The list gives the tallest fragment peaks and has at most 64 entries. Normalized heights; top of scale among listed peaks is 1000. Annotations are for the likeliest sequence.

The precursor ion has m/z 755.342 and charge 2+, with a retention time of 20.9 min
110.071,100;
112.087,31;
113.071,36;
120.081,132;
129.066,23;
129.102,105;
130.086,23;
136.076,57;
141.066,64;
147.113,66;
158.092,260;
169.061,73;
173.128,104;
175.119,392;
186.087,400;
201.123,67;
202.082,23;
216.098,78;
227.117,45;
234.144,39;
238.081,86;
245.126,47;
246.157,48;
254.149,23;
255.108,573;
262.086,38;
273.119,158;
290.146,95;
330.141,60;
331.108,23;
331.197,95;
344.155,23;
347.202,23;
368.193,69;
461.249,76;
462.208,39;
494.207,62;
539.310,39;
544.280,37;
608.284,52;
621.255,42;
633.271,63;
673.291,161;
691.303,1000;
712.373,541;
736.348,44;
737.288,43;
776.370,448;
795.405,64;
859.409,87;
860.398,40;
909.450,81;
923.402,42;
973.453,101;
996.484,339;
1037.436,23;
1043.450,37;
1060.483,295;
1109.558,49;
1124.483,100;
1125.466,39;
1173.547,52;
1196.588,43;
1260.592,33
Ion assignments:
175.119 → y1 +R
246.157 → y2 +A
347.202 → y3 +T
461.249 → y4 +N
608.284 → y5 +M[+15.9949]
776.370 → y7 +PA
923.402 → y8 +M[+15.9949]
462.208 → y8²⁺
1037.436 → y9 +N
1124.483 → y10 +S
186.087 → b2 +NA
273.119 → b3 +S
544.280 → y5-CH4SO
712.373 → y7-CH4SO
859.409 → y8-CH4SO
973.453 → y9-CH4SO
1060.483 → y10-CH4SO
1260.592 → y12-CH4SO
169.061 → b2-NH3
255.108 → b3-H2O
368.193 → b4-H2O
158.092 → a2
245.126 → a3
112.087 → R-NH3 immonium
Proposed peptides:
  NASISNM[+15.9949]PAM[+15.9949]NTAR, 99%
PTMs: oxidation on M7 and oxidation on M10 | Chemical formula: C58H100N20O23S2 | Calculated mass: 1508.6712 Da | Matched intensity: 52% | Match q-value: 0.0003 | Species: Saccharomyces cerevisiae | Stretches of unproven order: N1-A2, P8-A9

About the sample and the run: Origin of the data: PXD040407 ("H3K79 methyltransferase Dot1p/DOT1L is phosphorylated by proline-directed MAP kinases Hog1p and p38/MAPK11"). The sample was obtained from Saccharomyces cerevisiae. Sample conditions: material: purified Dot1p protein (gel band). Digestion protease: trypsin. MS instrument: Q Exactive HF.